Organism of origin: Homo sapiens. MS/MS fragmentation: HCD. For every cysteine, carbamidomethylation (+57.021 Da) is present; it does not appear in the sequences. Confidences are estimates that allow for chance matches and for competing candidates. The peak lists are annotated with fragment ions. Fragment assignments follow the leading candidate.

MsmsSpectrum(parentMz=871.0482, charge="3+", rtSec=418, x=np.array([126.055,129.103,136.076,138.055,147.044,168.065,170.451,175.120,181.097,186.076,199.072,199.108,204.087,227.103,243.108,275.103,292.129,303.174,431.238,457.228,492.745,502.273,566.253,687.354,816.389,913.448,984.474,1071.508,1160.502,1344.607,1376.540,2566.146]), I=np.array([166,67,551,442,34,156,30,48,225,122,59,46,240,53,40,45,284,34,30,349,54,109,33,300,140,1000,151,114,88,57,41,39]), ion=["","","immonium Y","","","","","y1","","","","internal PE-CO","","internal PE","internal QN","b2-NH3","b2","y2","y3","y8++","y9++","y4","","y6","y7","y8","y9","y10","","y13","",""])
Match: YQNSESGEKNEGSESAPEGQAQQR with an M+1 precursor
Assignment confidence: 0.80
Other possibilities: YQNSESGEKN(+0.98)EGSESAPEGQAQQR [0.05]; YQN(+0.98)SESGEKNEGSESAPEGQAQQR [0.05]
Taxon: Homo sapiens
Neutral mass: 2610.123 Da (M+1 peak)